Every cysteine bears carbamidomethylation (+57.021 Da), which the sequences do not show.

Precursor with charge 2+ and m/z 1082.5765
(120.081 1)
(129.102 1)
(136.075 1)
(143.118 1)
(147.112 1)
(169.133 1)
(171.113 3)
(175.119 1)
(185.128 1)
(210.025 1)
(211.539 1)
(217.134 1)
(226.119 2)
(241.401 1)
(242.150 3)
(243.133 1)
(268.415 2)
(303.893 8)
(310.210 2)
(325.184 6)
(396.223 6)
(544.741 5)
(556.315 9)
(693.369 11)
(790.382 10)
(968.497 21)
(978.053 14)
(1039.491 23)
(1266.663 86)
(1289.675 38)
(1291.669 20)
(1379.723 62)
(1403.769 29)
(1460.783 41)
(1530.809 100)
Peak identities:
m/z 147.112: y1
m/z 556.315: y4
m/z 693.369: y5
m/z 968.497: y8
m/z 1266.663: y11
m/z 171.113: b2
m/z 242.150: b3
m/z 129.102: y1-H2O
m/z 325.184: b4-H2O
m/z 396.223: b5-H2O
m/z 143.118: a2
m/z 185.128: int(AL)
m/z 243.133: int(LE)
m/z 120.081: immonium F
m/z 136.075: immonium Y
Proposed peptide: AVATALEELGQLGFAHYFVK, fairly confident
Modified residues: none
Calculated mass: 2163.1364 Da
Matched intensity: 30%
Cleavages seen: 7 of 19
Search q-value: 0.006
Observed mass: 2163.138 Da
Order not fixed by the main ion series: A1-V2, T4-L9, G10-L12, G13-A15, Y17-V19

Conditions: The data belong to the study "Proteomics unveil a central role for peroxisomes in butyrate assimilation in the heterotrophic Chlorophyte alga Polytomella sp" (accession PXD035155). Species sampled: Polytomella sp. SAG 198.80. Sample conditions: strain: SAG 198.80; material: cells; medium: HAP medium with acetate (1 gC/L); time: exponential growth phase. Cleaved with trypsin. Instrument used: Q Exactive HF.